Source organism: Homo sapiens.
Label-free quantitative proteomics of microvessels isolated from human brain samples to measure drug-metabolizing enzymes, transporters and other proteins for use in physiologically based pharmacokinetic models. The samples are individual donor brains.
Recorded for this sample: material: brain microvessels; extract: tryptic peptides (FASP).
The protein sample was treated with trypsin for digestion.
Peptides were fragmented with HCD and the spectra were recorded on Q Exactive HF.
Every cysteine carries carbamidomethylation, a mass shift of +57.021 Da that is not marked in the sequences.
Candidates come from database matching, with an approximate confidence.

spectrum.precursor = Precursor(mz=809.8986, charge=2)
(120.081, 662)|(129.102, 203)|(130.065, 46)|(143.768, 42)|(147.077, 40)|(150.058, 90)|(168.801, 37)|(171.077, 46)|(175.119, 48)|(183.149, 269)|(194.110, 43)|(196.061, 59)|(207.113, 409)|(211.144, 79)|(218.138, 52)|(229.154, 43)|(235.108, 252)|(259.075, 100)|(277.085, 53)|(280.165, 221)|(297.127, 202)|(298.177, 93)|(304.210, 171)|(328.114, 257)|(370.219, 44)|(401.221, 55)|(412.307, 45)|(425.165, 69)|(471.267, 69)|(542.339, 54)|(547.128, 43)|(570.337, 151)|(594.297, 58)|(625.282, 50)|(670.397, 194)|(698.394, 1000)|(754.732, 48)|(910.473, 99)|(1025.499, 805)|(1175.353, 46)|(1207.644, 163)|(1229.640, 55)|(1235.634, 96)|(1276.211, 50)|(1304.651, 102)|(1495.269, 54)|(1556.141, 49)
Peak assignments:
120.081,immonium F
150.058,y1
183.149,internal-PI-CO
207.113,internal-SF-CO
211.144,internal-PI
235.108,internal-SF
280.165,internal-PIS-H2O
297.127,y2
298.177,internal-PIS
328.114,internal-PDD
370.219,b3
425.165,internal-PDDP
471.267,b4
542.339,a5
570.337,b5
594.297,y5
625.282,internal-PDDPIS
670.397,a6
698.394,b6
910.473,b8
1025.499,b9
1207.644,a11
1235.634,b11
1304.651,b12-H2O
Interpretation: RNVTVQPDDPISFM - confident, 99%
Modifications: none
Formula: C70H111N19O23S
Intensity explained: 79%
Cleavages seen: 9 of 13
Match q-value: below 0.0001
Organism: Homo sapiens
Neutral mass: 1617.783 Da
Stretches of unproven order: R1-V3, P7-D8, P10-I11